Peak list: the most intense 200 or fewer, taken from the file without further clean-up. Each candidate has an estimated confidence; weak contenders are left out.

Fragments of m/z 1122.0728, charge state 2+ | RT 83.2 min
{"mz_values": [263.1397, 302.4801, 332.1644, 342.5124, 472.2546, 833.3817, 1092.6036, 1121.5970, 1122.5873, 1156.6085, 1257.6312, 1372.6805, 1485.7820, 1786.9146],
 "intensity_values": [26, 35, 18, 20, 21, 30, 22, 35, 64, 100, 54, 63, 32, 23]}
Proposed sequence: VNSVGPGFIDTPLLANM[Oxidation]GPEAK - 90%
Precursor error: +0.3 ppm
Explained intensity: 60%
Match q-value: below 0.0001
Precursor neutral mass: 2242.131 Da
Annotated peaks: 833.38 -> y8, 1156.61 -> y11, 1257.63 -> y12, 1372.68 -> y13, 1485.78 -> y14, 1786.91 -> y17, 1092.60 -> y11-CH4SO

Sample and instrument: Source organism: Microbacterium sp. Experimental condition: strain: HG3. Proteolysis: trypsin. Mass spectrometer: Q Exactive HF.